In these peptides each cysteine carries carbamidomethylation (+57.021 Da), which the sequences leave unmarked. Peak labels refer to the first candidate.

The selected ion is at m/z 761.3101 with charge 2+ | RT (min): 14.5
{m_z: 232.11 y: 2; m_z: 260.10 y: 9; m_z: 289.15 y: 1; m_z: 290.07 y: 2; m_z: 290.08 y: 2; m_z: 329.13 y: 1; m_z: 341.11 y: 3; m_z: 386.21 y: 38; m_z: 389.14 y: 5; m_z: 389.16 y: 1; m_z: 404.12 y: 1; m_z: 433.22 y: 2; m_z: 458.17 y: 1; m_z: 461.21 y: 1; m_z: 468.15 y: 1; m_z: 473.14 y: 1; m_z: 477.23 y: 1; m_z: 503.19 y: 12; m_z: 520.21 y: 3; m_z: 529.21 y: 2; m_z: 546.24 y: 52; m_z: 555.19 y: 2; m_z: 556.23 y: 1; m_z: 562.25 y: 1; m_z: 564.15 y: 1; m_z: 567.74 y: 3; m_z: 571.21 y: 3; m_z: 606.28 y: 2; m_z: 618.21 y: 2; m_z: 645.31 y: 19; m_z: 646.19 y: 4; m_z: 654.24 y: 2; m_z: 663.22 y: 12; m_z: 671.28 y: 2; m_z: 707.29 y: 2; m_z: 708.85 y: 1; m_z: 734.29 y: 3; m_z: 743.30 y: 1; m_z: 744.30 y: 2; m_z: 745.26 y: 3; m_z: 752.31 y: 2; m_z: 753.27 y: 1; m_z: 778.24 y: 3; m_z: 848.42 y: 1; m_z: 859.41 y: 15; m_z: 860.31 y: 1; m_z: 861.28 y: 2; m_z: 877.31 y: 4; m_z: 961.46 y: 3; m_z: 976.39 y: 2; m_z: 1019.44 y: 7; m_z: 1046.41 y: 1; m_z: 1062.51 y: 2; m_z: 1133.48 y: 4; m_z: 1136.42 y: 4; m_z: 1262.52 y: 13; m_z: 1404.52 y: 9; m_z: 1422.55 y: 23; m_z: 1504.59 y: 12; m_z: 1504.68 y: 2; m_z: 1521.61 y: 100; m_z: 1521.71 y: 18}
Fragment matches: 386.21 -> y3 | 546.24 -> y4 | 645.31 -> y5 | 859.41 -> y7 | 1019.44 -> y8 | 1133.48 -> y9 | 1262.52 -> y10 | 1422.55 -> y11 | 260.10 -> b2 | 389.14 -> b3 | 503.19 -> b4 | 663.22 -> b5 | 877.31 -> b7 | 976.39 -> b8 | 1136.42 -> b9 | 529.21 -> y4-NH3 | 743.30 -> y6-NH3 | 1404.52 -> y11-H2O | 646.19 -> b5-NH3 | 745.26 -> b6-NH3 | 232.11 -> a2 | 752.31 -> parent-H2O^2+ | 1521.61 -> parent | 404.12 -> int(CEN) | 564.15 -> int(CENC)
ID: VCENCVDVCPNR
Probability correct: 0.99
Modified residues: only the fixed ones
Molecular formula: C58H96N20O22S3
Explained intensity: 79%
Bonds covered: 8 of 11
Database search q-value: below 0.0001
Precursor neutral mass: 1520.606 Da
Order not fixed by the main ion series: V6-D7, P10-R12

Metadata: The proteins had been digested by trypsin.